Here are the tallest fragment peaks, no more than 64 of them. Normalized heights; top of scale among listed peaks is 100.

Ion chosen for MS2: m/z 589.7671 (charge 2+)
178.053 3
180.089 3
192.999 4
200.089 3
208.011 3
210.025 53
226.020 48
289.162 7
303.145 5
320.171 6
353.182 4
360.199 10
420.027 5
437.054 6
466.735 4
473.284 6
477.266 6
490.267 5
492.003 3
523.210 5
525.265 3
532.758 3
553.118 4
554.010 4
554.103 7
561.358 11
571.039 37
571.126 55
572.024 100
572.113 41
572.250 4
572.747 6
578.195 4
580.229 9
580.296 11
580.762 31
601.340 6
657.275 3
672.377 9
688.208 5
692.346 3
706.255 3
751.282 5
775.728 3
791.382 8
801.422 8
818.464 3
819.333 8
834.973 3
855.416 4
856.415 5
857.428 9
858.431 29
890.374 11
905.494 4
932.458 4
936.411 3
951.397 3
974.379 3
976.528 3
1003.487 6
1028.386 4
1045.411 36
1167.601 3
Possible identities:
* DMMEAQIANR, 99%
Modified residues: none
Chemical formula: C46H79N15O17S2
Precursor mass error: -2.0 ppm
Share of listed intensity explained: 16%
Bonds covered: 7 of 9
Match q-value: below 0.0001
Order not shown by the fragments: D1-M2, N9-R10
Ions assigned: 289.162 [y_2], 360.199 [y_3], 466.735 [y_8^2], 473.284 [y_4], 578.195 [b_5], 580.762 [precursor-18^2], 601.340 [y_5], 672.377 [y_6], 706.255 [b_6], 801.422 [y_7], 819.333 [b_7], 890.374 [b_8], 932.458 [y_8]

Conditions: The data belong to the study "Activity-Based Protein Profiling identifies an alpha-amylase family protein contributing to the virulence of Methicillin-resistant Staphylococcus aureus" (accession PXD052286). Source organism: Staphylococcus aureus. Sample details: strain: USA300 JE2; material: cells; medium: tryptic soy agar with 100 mM MgCl2; time: 24 h growth; extract: streptavidin enrichment of probe-labelled proteins. The proteins underwent trypsin digestion. The peptide ions were fragmented by CID; the mass spectrometer was LTQ Orbitrap.